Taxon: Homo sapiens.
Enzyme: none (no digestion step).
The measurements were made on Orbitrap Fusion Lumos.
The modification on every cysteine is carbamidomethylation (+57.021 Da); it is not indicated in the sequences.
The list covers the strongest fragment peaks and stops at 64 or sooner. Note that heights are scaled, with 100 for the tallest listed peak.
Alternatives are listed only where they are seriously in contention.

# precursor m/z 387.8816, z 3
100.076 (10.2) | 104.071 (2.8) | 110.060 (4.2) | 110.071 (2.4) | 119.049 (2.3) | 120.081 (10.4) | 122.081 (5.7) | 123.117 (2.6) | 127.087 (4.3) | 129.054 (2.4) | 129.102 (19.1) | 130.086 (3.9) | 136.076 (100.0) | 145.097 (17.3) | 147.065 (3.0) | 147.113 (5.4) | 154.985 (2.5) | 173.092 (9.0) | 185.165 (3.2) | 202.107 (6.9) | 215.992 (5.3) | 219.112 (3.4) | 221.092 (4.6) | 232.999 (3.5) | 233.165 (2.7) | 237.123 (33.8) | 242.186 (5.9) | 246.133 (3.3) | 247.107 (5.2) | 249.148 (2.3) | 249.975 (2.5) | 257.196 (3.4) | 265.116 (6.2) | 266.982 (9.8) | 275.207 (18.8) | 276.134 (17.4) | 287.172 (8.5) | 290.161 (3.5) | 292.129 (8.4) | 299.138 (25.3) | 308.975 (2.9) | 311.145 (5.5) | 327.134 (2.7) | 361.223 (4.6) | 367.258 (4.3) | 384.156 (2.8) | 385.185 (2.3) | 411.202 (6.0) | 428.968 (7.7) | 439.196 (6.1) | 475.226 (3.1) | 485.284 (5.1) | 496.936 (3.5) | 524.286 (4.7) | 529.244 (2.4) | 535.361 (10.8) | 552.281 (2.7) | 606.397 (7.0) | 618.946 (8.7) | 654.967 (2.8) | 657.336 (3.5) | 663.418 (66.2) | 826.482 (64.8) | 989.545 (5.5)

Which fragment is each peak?
136.076 [imm(Y)] | 663.418 [y6+] | 826.482 [y7+] | 237.123 [internal-TY-CO] | 299.138 [internal-YY-CO] | 129.102 [y1-H2O+] | 275.207 [y2+] | 276.134 [internal-GAF] | 145.097 [a2+] | 535.361 [y4+] | 120.081 [imm(F)] | 173.092 [b2+] | 292.129 [internal-YGA] | 606.397 [y5+] | 265.116 [internal-TY] | 439.196 [internal-YGAF] | 242.186 [internal-IK] | 989.545 [y8+] | 147.113 [y1+] | 247.107 [internal-TY-H2O] | 221.092 [internal-YG] | 130.086 [y1-NH3+] | 219.112 [internal-AF] | 257.196 [y2-H2O+] | 384.156 [internal-YYG] | 327.134 [internal-YY]

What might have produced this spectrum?
ATYYGAFIKK (0.99)

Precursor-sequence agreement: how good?
Theoretical m/z 387.8816; mass error 0.0 ppm.

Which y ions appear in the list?
y1, y2, y4, y5, y6, y7 and y8.

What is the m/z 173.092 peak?
For m/z 173.092, the assignment is b2+: the first 2 residues (AT), charge 1+.